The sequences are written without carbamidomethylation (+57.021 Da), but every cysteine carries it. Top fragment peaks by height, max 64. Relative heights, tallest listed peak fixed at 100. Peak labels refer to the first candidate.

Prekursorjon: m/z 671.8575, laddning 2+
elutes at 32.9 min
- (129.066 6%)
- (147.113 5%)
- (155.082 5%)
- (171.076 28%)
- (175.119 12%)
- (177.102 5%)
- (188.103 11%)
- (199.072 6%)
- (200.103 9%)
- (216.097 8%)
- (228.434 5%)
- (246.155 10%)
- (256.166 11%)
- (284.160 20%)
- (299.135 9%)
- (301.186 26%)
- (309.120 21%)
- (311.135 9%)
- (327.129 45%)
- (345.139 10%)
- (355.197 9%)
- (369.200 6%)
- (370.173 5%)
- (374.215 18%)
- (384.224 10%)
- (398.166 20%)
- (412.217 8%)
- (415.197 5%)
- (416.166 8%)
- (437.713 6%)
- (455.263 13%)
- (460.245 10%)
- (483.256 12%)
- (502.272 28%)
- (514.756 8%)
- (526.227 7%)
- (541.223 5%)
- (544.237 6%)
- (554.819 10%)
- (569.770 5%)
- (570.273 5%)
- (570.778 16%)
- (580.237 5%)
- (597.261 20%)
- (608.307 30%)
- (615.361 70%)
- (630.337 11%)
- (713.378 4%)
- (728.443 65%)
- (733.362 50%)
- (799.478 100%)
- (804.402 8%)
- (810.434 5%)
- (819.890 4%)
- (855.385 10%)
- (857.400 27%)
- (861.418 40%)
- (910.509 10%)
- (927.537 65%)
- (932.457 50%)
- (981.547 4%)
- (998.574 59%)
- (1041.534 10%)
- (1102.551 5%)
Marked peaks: 175.119 y1; 246.155 y2; 374.215 y3; 502.272 y4; 615.361 y5; 728.443 y6; 799.478 y7; 927.537 y8; 998.574 y9; 345.139 b3; 544.237 b5; 910.509 y8-NH3; 981.547 y9-NH3; 199.072 b2-H2O; 327.129 b3-H2O; 398.166 b4-H2O; 526.227 b5-H2O; 597.261 b6-H2O; 188.103 internal SQ-CO; 200.103 internal QA; 216.097 internal SQ; 384.224 internal AQAI; 415.197 internal SQAQ
Potential peptides:
#1 ESQAQAILQQAR (prob. 99%)
Mods: none
Elemental formula: C55H95N19O20
Calculated monoisotopic mass: 1341.7001 Da
Precursor error: +0.3 ppm
Explained intensity: 53%
Precursor neutral mass: 1341.700 Da
Peptide ends: one end was not made by the enzyme

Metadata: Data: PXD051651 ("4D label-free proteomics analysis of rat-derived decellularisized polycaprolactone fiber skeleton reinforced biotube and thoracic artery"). The material is from Rattus norvegicus. Sample details: material: decellularized polycaprolactone fiber reinforced biotube. Enzymatic digestion was performed using trypsin. Recorded with HCD fragmentation (instrument: Orbitrap Fusion).